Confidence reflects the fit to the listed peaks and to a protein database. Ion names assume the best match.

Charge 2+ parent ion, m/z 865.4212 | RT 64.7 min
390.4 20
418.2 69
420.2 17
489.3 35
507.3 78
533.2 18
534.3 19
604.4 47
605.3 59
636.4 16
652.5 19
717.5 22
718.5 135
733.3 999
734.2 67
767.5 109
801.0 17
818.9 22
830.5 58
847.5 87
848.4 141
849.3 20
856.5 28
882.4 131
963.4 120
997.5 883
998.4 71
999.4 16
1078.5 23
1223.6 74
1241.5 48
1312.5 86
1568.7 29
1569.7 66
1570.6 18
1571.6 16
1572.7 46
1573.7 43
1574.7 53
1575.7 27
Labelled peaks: {"507.3": "y5", "733.3": "y7 +PE", "848.4": "y8 +D", "963.4": "y9 +D", "1078.5": "y10 +D", "1241.5": "y11 +Y", "1312.5": "y12 +A", "418.2": "b1 +[TMTpro]-L", "489.3": "b2 +A", "767.5": "b4 +YD", "882.4": "b5 +D", "997.5": "b6 +D", "1223.6": "b8 +PE", "390.4": "a1", "856.5": "precursor-H2O++", "734.2": "y7 M+1", "849.3": "y8 M+1", "998.4": "b6 M+1"}
What it could be:
1. [TMTpro]-LAYDDDPEGFAGR - almost certain
Modified residues: a TMTpro tag on the N-terminus; Share of listed intensity explained: 78%; Backbone bonds with an ion: 7 of 12; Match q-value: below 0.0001; Source protein: Mg-protoporphyrin IX chelatase (KY5_1769, A0A291Q5L9); Taxon: Streptomyces formicae

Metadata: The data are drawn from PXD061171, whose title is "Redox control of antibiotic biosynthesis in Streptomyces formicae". Material from Streptomyces formicae was analysed. Recorded for this sample: material: whole-cell biomass; medium: SFM agar; time: 5 days growth. Protein cleavage by trypsin. Fragmentation by CID; spectra measured on Orbitrap Eclipse. Fragments were measured at unit resolution, so match them within 0.5 m/z.